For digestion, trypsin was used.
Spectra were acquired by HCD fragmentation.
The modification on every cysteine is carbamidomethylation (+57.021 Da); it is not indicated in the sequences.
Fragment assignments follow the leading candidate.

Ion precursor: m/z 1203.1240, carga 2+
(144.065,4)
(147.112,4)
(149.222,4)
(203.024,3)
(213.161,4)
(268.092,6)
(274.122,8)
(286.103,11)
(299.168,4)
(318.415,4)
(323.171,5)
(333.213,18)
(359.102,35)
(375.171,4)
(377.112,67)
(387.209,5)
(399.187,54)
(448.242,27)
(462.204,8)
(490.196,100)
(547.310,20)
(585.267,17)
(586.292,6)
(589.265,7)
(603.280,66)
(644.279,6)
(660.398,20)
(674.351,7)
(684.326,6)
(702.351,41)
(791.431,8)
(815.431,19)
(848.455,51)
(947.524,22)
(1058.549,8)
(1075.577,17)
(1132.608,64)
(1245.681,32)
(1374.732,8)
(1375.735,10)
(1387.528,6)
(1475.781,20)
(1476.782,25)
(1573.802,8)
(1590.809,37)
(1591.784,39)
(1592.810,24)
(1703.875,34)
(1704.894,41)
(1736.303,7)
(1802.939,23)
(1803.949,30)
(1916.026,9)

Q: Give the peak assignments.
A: [(490.20, "b4"), (377.11, "b3"), (603.28, "b5"), (1132.61, "y11"), (848.46, "y8"), (702.35, "b6"), (1590.81, "y15"), (359.10, "b3-H2O"), (1703.88, "y16"), (1245.68, "y12"), (1803.95, "y17 isotope"), (448.24, "y4"), (1476.78, "y14 isotope"), (1802.94, "y17"), (947.52, "y9"), (547.31, "y5"), (660.40, "y6"), (1475.78, "y14"), (815.43, "b7"), (333.21, "y3"), (1075.58, "y10"), (585.27, "b5-H2O"), (1375.74, "y13 isotope"), (1916.03, "y18"), (791.43, "y7"), (1573.80, "y15-NH3"), (274.12, "CI internal"), (462.20, "a4"), (1374.73, "y13"), (1058.55, "y10-NH3"), (674.35, "a6"), (684.33, "b6-H2O"), (375.17, "TCI internal"), (147.11, "y1"), (213.16, "IV internal")]

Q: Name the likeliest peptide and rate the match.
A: DTCIIVIDTEIGQVGMIVDSVK (confidence 0.99)

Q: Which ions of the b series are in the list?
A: b3, b4, b5, b6 and b7.

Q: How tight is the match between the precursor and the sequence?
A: The error is +4.4 ppm relative to the theoretical m/z of 1203.1188.

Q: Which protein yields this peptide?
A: Response regulator (B9G79_02140, A0A1Z3N4Y8, Bdellovibrio bacteriovorus), residues 79 to 100; it is shared, with other genes numbering 3.

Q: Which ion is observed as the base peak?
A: m/z 490.196, ion b4, the first 4 residues (DTCI), charge 1+.